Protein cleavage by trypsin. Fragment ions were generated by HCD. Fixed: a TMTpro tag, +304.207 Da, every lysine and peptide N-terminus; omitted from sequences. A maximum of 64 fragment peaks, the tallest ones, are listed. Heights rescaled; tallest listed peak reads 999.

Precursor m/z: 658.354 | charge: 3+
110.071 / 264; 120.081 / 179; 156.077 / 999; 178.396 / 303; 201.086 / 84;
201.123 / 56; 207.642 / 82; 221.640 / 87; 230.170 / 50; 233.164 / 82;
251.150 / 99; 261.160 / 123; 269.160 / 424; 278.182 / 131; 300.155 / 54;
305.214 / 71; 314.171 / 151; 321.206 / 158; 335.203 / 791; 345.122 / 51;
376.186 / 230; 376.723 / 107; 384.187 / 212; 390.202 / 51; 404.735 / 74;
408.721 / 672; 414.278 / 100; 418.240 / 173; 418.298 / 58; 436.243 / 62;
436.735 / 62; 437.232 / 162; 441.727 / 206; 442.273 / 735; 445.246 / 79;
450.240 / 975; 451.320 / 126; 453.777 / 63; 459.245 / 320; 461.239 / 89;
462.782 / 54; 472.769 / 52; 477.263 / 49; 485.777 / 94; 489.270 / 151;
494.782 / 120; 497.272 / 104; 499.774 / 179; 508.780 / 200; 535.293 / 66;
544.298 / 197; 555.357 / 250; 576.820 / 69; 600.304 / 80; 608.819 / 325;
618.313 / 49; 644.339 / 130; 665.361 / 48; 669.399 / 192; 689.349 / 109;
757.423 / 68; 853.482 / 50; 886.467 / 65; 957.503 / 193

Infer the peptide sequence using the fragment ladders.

With a charge of 3+, the precursor at m/z 658.354 amounts to 1972.040 Da as a neutral molecule.

y ions read from the C-terminal end; the starting point is water plus a proton (19.018):
y1 156.077: +137.059 = H
y2 269.160: +113.083 = L/I
y3 384.187: +115.027 = D
y4 497.272: +113.085 = L/I
y5 644.339: +147.067 = F
y6 757.423: +113.084 = L/I
y7 886.467: +129.044 = E
y8 957.503: +71.036 = A
From the last y ion to the whole peptide (MH+): 1015.54 = a stretch that the mass alone does not identify

b-ion series, N-terminus onward, starting at 1.007 (a proton):
b1 442.273: +441.266 = H with the terminal +304.21
b2 555.357: +113.084 = L/I
b3 669.399: +114.042 = N

Joining the ladders at b 669.399 and y 957.503: 347.15 = a stretch that the mass alone does not identify

Combined: HLN[347.15 Da]AELFLDLH. These steps give only the mass of each gap. L = Leu or Ile.

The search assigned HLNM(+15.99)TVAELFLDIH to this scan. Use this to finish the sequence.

347.15: M(+15.99)TV, 347.151 by calculation
Calculated mass 1972.041 Da; observed 1972.040 Da.

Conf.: 99%
Fragment annotation: imm. H 110.071 | imm. F 120.081 | y1 156.077 | int(AE) 201.086 | int(TV) 201.123 | b1^2 221.640 | int(LF-CO) 233.164 | y2-H2O 251.150 | int(LF) 261.160 | y2 269.160 | b2^2 278.182 | int(VAE) 300.155 | tag ion 305.214 | int(AEL) 314.171 | b3^2 335.203 | int(FLD) 376.186 | y3 384.187 | int(ELF) 390.202 | b4^2 408.721 | a1 414.278 | b1 442.273 | b5-H2O^2 450.240 | b5^2 459.245 | int(AELF) 461.239 | int(LFLD) 489.270 | y4 497.272 | b6-H2O^2 499.774 | b6^2 508.780 | b7-H2O^2 535.293 | b7^2 544.298 | b2 555.357 | b8-NH3^2 600.304 | b8^2 608.819 | y5 644.339 | b9^2 665.361 | b3 669.399 | y6 757.423 | b5-CH4SO 853.482 | y7 886.467 | y8 957.503